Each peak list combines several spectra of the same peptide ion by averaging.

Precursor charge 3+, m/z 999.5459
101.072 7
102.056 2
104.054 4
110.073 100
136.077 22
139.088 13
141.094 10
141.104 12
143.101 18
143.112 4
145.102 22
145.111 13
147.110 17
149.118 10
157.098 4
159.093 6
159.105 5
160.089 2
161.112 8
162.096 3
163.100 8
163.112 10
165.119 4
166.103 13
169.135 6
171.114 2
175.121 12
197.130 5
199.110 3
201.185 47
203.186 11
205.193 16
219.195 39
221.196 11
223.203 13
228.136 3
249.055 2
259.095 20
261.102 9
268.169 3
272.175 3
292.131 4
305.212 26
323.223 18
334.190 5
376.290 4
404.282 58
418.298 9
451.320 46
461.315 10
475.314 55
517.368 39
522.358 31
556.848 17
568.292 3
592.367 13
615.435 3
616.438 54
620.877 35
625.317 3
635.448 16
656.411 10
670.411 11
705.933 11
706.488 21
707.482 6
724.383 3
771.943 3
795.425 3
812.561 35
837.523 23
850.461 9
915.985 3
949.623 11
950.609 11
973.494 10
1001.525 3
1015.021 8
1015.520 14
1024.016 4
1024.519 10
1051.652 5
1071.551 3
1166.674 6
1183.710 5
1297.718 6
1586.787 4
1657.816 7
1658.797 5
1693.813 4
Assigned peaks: 451.320 (y1), 522.358 (y2), 635.448 (y3), 706.488 (y4), 837.523 (y5), 950.609 (y6), 1051.652 (y7), 1166.674 (y8), 1297.718 (y9), 1586.787 (y11), 1657.816 (y12), 1024.519 (y16²⁺), 404.282 (b1), 517.368 (b2), 616.438 (b3), 812.561 (b5), 949.623 (b6), 475.314 (b6²⁺), 556.848 (b7²⁺), 1183.710 (b8), 592.367 (b8²⁺), 620.877 (b9²⁺), 670.411 (b10²⁺), 705.933 (b11²⁺), 850.461 (b13²⁺), 915.985 (b14²⁺), 973.494 (b15²⁺), 1024.016 (b16²⁺), 1015.520 (y16-H2O²⁺), 1015.021 (b16-H2O²⁺), 1071.551 (b17-H2O²⁺), 376.290 (a1), 157.098 (GV internal), 169.135 (VP-CO internal), 171.114 (VA internal), 197.130 (VP internal), 228.136 (AGV internal), 292.131 (YAG internal), 334.190 (PVH internal), 568.292 (PVHYA internal), 625.317 (PVHYAG internal), 102.056 (E immonium), 104.054 (M immonium), 110.073 (H immonium), 136.077 (Y immonium), 305.212 (cleaved tag), 707.482 (y4 13C), 1658.797 (y12 13C)
Peptide: [iTRAQ8plex]-VIVPVHYAGVAC[Carbamidomethyl]EMDTIMALAK[iTRAQ8plex] - 0.99
Share of listed intensity explained: 64% | Bonds covered: 19 of 21 | Protein: dTDP-4-amino-4,6-dideoxygalactose transaminase (wecE, P27833) | Organism: Escherichia coli | Residues the ladder does not order: P4-V5, C12-E13

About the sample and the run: Taxonomy: Escherichia coli. Tandem mass spectra were obtained by HCD.